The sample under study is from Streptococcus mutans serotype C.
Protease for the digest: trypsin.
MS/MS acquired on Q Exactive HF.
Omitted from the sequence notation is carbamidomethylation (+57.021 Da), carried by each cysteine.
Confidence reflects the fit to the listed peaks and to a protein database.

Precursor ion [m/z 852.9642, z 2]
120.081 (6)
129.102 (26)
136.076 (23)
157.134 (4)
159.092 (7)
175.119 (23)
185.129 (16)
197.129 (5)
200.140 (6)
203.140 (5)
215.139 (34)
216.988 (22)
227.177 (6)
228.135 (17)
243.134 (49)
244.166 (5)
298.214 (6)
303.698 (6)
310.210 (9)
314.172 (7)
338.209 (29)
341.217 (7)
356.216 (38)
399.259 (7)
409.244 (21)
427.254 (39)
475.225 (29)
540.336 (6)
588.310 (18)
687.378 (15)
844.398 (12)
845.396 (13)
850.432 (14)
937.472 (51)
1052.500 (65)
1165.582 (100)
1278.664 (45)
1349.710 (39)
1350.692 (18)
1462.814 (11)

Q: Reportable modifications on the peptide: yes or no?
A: No.

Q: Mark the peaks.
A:
| m/z | ion |
|---|---|
| 1165.582 | y10 |
| 1052.500 | y9 |
| 937.472 | y8 |
| 243.134 | b2 |
| 1278.664 | y11 |
| 1349.710 | y12 |
| 427.254 | b4 |
| 356.216 | b3 |
| 215.139 | a2 |
| 338.209 | b3-H2O |
| 475.225 | y4 |
| 175.119 | y1 |
| 136.076 | imm. Y |
| 409.244 | b4-H2O |
| 588.310 | y5 |
| 185.129 | internal LA |
| 687.378 | y6 |
| 850.432 | y7 |
| 399.259 | a4 |
| 227.177 | internal LL |
| 298.214 | internal LLA |
| 540.336 | b5 |
| 157.134 | internal LA-CO |

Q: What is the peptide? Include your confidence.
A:
#1 ELLAILDSYVIGQDR (0.99)

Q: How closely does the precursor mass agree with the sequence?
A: The computed m/z is 852.9620; the error is therefore +2.6 ppm.

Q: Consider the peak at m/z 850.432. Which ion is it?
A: Identity of m/z 850.432: y7 - the last 7 residues (YVIGQDR), charge 1+.

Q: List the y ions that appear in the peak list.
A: y1, y4, y5, y6, y7, y8, y9, y10, y11 and y12.

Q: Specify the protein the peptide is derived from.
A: ATP-dependent Clp protease ATP-binding subunit ClpX (clpX, Q8DUI0), residues 66 to 80.